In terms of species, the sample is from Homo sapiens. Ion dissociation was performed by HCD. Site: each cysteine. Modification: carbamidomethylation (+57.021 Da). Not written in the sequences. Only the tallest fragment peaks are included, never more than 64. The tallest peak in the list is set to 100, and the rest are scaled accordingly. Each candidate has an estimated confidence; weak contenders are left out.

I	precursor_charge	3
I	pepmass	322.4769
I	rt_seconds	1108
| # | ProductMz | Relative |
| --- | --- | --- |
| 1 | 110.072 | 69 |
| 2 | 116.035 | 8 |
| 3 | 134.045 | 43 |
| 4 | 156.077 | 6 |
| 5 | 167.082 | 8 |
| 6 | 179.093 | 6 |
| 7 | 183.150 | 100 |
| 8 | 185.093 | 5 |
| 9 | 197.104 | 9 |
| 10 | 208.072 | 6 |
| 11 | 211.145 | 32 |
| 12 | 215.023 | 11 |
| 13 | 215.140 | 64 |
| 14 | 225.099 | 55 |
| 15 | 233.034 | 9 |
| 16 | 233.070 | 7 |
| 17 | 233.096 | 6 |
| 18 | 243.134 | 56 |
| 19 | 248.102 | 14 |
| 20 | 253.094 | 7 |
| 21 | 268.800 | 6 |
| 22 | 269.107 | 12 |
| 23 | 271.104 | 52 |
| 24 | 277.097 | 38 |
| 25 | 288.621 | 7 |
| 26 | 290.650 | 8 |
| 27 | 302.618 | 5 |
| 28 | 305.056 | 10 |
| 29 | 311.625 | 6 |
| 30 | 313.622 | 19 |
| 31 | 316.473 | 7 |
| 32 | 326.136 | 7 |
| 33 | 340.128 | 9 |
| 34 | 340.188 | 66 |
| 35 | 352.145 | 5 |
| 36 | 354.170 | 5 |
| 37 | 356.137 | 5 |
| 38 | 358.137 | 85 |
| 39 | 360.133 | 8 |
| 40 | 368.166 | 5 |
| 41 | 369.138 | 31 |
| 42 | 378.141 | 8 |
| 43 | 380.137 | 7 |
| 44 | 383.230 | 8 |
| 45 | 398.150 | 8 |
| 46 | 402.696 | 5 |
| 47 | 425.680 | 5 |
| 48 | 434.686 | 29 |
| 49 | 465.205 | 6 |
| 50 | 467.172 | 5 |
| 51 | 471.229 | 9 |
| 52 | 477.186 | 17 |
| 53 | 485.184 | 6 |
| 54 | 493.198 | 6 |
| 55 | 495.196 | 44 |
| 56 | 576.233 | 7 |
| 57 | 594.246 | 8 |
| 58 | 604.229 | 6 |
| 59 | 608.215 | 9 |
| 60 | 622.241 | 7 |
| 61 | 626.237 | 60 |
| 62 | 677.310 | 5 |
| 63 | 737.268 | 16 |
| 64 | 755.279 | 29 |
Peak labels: [(110.072, "immonium H"), (116.035, "y1-H2O"), (134.045, "y1"), (183.150, "a2"), (197.104, "internal HS-CO"), (211.145, "b2"), (215.140, "internal IE-CO"), (225.099, "internal HS"), (243.134, "internal IE"), (248.102, "y4^2+"), (253.094, "y2-H2O"), (269.107, "internal MH"), (271.104, "y2"), (313.622, "y5^2+"), (316.473, "parent-H2O^3+"), (340.128, "y3-H2O"), (340.188, "b3"), (356.137, "internal MHS"), (358.137, "y3"), (369.138, "y6-H2O^2+"), (378.141, "y6^2+"), (380.137, "internal EMH-H2O"), (398.150, "internal EMH"), (425.680, "y7-H2O^2+"), (434.686, "y7^2+"), (471.229, "b4"), (477.186, "y4-H2O"), (485.184, "internal EMHS"), (493.198, "internal MHSH"), (495.196, "y4"), (626.237, "y5"), (677.310, "b6-H2O"), (737.268, "y6-H2O"), (755.279, "y6")]
Possible sequences:
1) PIEMHSHD (prob. 0.99)
PTMs: none
Calculated monoisotopic mass: 964.4073 Da
Intensity explained: 81%
Protein's organism: Homo sapiens
Neutral mass: 964.409 Da
Stretches of unproven order: none